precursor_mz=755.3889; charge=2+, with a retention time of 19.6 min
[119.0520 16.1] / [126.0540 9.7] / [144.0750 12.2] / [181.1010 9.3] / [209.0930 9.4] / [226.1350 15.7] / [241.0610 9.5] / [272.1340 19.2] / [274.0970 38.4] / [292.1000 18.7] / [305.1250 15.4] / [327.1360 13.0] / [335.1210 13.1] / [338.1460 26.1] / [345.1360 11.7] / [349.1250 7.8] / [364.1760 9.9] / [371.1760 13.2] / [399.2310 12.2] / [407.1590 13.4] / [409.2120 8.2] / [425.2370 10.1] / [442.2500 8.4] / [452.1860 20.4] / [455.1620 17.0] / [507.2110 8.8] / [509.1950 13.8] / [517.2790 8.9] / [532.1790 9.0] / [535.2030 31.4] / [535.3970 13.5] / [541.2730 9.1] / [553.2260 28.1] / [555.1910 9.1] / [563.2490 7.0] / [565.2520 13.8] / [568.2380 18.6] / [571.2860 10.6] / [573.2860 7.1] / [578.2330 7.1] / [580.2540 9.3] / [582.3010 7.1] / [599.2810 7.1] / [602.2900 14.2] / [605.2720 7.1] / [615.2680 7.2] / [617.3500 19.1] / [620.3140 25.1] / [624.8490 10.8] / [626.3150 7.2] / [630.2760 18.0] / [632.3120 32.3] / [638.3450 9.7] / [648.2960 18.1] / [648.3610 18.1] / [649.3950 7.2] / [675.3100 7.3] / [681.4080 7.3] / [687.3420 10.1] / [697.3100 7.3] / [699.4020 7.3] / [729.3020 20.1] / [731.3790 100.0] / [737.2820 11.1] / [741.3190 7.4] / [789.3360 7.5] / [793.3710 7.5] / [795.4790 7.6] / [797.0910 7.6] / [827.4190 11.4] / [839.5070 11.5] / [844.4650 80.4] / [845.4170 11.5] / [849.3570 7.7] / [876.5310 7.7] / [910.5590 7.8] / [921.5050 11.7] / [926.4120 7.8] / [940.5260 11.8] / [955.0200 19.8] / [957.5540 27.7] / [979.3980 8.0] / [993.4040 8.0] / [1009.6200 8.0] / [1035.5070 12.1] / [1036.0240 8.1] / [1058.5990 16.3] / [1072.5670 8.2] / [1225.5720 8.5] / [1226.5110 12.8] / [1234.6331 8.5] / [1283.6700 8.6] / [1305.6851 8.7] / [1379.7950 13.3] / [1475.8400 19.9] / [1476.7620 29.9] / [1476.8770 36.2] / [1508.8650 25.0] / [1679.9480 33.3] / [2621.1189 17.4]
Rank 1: [Gln->pyro-Glu]-QPEGGTIIVTQNRN, 99%
PTMs: cyclisation to pyroglutamate on the N-terminus
Chemical formula: C63H104N20O23
Calculated mass: 1508.7583 Da
Explained intensity: 26%
Backbone bonds with an ion: 6 of 13
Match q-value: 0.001
From protein: SLAM family member 7 (SLAMF7, Q9NQ25)
Fragment annotation:
ion	m/z
y5	632.3120
y6	731.3790
y7	844.4650
y8	957.5540
y9	1058.5990
b2	209.0930
b5	452.1860
b6	553.2260
y2-NH3	272.1340
y8-NH3	940.5260
y12-H2O	1283.6700
b7-H2O	648.2960
a2	181.1010
internal-EGGT	345.1360

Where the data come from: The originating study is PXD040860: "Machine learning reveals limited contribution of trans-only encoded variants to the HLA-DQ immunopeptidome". Derived from Homo sapiens. Sample details: run type: fraction series; strain: IHW09043; material: HLA-homozygous B lymphoblastoid cells; medium: RPMI with 15% fetal bovine serum and sodium pyruvate; extract: HLA-DQ-bound peptides (SPVL3 antibody affinity eluate); fraction: RP-HPLC fraction 17. Which protease was used? None; the peptides were measured undigested. Tandem mass spectra were obtained on TripleTOF 5600.